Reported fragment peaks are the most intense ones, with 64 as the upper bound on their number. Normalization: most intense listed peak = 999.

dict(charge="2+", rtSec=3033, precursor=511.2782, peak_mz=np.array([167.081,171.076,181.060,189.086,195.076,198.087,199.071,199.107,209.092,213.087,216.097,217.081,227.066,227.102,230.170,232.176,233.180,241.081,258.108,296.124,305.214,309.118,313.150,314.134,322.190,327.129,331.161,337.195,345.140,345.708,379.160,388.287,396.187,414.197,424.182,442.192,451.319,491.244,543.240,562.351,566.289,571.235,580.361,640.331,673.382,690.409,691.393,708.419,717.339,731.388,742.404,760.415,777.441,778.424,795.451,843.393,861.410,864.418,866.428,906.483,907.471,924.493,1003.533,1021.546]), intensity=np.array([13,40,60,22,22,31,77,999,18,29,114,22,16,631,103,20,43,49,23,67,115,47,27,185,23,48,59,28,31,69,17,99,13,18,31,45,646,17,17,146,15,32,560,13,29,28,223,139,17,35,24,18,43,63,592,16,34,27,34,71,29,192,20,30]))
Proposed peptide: GASEPEK[+304.2071]
ID confidence: very likely
Other candidates: nothing close
Modified residues: a TMTpro tag on K7
Molecular formula: C37[13C]7H73N9[15N]2O16
Calculated monoisotopic mass: 1020.5412 Da
Precursor error: +0.6 ppm
Intensity explained: 33%
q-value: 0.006
Order taken from the database: G1-S3
Peak annotations: 451.319: y(1), 580.361: y(2), 216.097: b(3), 345.140: b(4), 442.192: b(5), 571.235: b(6), 562.351: y(2)-H2O, 198.087: b(3)-H2O, 327.129: b(4)-H2O, 424.182: b(5)-H2O, 414.197: a(5), 543.240: a(6), 1021.546: parent, 296.124: internal-SEP-H2O, 314.134: internal-SEP, 305.214: whole tag

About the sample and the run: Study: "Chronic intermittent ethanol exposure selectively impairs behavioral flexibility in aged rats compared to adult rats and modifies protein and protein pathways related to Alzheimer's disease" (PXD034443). Material from Rattus norvegicus was analysed. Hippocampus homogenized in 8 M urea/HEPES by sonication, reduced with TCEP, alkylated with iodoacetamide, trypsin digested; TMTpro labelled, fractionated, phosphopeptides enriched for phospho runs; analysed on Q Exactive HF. Recorded for this sample: material: hippocampus; time: aged (70 weeks old at start); extract: phosphopeptide enrichment; tmt mix: ethanol gavage and water gavage rats; fraction: 11. The enzyme used for digestion was trypsin. The instrument was Q Exactive HF.